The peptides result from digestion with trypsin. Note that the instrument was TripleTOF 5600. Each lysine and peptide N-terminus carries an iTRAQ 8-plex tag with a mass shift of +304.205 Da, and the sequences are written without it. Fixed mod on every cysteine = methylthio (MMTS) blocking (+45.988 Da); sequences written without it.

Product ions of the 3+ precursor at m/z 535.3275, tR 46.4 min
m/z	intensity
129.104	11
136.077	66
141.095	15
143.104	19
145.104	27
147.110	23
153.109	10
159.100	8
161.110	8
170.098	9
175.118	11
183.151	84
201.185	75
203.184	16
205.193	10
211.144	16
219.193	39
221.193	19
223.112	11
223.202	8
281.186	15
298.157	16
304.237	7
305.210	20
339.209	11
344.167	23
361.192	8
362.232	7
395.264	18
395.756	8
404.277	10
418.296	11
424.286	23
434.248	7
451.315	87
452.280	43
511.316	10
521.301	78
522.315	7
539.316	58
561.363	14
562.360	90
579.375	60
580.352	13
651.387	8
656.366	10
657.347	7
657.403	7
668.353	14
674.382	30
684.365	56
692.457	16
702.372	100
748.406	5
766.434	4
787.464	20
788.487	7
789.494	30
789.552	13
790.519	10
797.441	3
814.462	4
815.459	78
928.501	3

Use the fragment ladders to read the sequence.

The precursor appears at m/z 535.3275 with charge 3+; its neutral mass is 1602.961 Da.

The y ions, taken from the C-terminus, build up from water plus a proton (19.018):
y1 451.315: +432.297 = K(+304.21)
y2 579.375: +128.060 = Q
y3 692.457: +113.082 = L/I
Delta (MH+ - last y): 911.51 = a gap, left open

For the b series, read from the N-terminus and start from a proton (1.007):
b1 452.280: +451.273 = F with the terminal +304.21
b2 539.316: +87.036 = S
b3 702.372: +163.056 = Y
b4 815.459: +113.087 = L/I

Given the precursor mass, the b ion at 815.459 and the y ion at 692.457 break bonds that are 97.06 apart: P

The peptide matched here is FSYLPIQK; its mass is calculated as 1602.959 Da. Telling L from I takes more than these masses.

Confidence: 0.99
Fragment annotation:
702.372,b3
562.360,y2-NH3
451.315,y1
521.301,b2-H2O
815.459,b4
136.077,imm(Y)
579.375,y2
539.316,b2
684.365,b3-H2O
452.280,b1
674.382,a3
424.286,a1
305.210,tag ion
787.464,a4
395.264,y4^2+
211.144,int. LP
692.457,y3
561.363,y2-H2O
511.316,a2
797.441,b4-H2O